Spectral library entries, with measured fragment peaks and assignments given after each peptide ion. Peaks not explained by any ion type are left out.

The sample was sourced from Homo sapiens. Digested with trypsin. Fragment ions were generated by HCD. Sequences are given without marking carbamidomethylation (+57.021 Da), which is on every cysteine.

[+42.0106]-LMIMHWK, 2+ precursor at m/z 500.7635
110.07; 34 (imm H)
128.11; 59 (a1)
129.10; 24 (y1-H2O)
130.09; 9 (y1-NH3)
147.11; 17 (y1)
156.10; 16 (b1)
159.09; 21 (imm W)
287.15; 28 (b2)
316.17; 6 (y2-NH3)
333.20; 55 (y2)
382.20; 34 (internal IMH)
400.23; 8 (b3)
455.19; 10 (internal MHW)
470.26; 54 (y3)
513.24; 18 (internal MIMH)
568.28; 6 (internal IMHW)
601.30; 70 (y4)
714.39; 100 (y5)
845.43; 44 (y6)
Confidence in the match: very high, 99%

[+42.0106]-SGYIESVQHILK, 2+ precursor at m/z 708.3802
110.07; 3 (imm H)
129.10; 12 (y1-H2O)
130.09; 9 (y1-NH3)
136.08; 100 (imm Y)
147.11; 19 (y1)
169.06; 29 (b2-H2O)
187.07; 3 (b2)
215.14; 3 (internal IE-CO)
243.13; 9 (internal IE)
251.15; 3 (internal HI)
260.20; 20 (y2)
322.14; 7 (a3)
332.12; 59 (b3-H2O)
350.13; 56 (b3)
373.28; 7 (y3)
435.22; 3 (a4)
445.21; 9 (b4-H2O)
452.23; 8 (internal SVQH)
463.22; 3 (b4)
478.28; 2 (internal VQHI)
510.34; 19 (y4)
513.23; 3 (b9-H2O^2)
533.82; 7 (y9^2)
574.25; 6 (b5-H2O)
621.38; 6 (y5-NH3)
638.40; 17 (y5)
699.38; 11 (precursor-H2O^2)
699.88; 13 (precursor-H2O^2 13C)
737.47; 16 (y6)
824.50; 66 (y7)
935.53; 16 (y8-H2O)
953.54; 92 (y8)
1043.47; 7 (b9)
1066.63; 35 (y9)
1138.55; 2 (b10-H2O)
1156.57; 3 (b10)
Confidence in the match: very high, 99%

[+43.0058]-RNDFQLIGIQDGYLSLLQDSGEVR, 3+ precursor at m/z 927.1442
200.11; 5 (b1)
201.12; 7 (internal LS)
227.18; 4 (internal LI)
242.15; 4 (internal QL)
244.09; 9 (internal QD)
274.19; 18 (y2)
301.11; 9 (internal QDG)
336.12; 4 (internal DGY)
352.66; 4 (b5^2)
409.20; 4 (b6^2)
414.20; 7 (internal GIQD)
429.19; 8 (b3)
460.25; 12 (y4)
465.74; 4 (b7^2)
494.25; 6 (b8^2)
547.28; 31 (y5)
576.25; 9 (b4)
662.31; 34 (y6)
700.85; 6 (b12^2)
704.31; 30 (b5)
772.36; 7 (y7-H2O)
773.35; 9 (y7-NH3)
790.37; 67 (y7)
800.37; 4 (b6-NH3)
817.39; 47 (b6)
902.49; 11 (a7)
903.45; 72 (y8)
913.46; 9 (b7-NH3)
930.48; 100 (b7)
970.47; 4 (b8-NH3)
987.50; 34 (b8)
1016.54; 30 (y9)
1072.59; 9 (a9)
1083.56; 4 (b9-NH3)
1100.58; 45 (b9)
1103.57; 69 (y10)
1216.65; 31 (y11)
1228.64; 12 (b10)
1343.67; 9 (b11)
1379.72; 5 (y12)
1400.70; 16 (b12)
1563.77; 14 (b13)
1676.84; 4 (b14)
1679.83; 7 (y15)
1745.87; 4 (b15-H2O)
1746.85; 4 (b15-NH3)
1849.92; 7 (y17)
Confidence in the match: very high, 99%

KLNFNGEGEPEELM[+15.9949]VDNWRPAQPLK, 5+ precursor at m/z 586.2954
300.17; 16 (b5-H2O^2)
339.20; 11 (b3-NH3)
356.14; 37 (internal EPE)
356.23; 13 (b3)
357.25; 36 (y3)
469.23; 16 (internal PEEL)
503.30; 12 (b4)
555.32; 20 (y9^2)
612.83; 34 (y10^2)
647.00; 53 (y16^3)
647.33; 100 (y16^3 13C)
657.34; 12 (b6-NH3)
662.36; 49 (y11^2)
703.88; 15 (y12-CH4SO^2)
735.89; 61 (y12^2)
786.39; 15 (b7-NH3)
803.41; 12 (b7)
843.40; 16 (b8-NH3)
856.94; 13 (y14^2)
857.45; 16 (y14^2 13C)
889.47; 15 (y15-CH4SO^2)
921.47; 15 (y15^2)
969.99; 17 (y16^2)
971.47; 19 (b9-H2O)
972.46; 14 (b9-NH3)
989.47; 16 (b9)
Confidence in the match: very high, 99%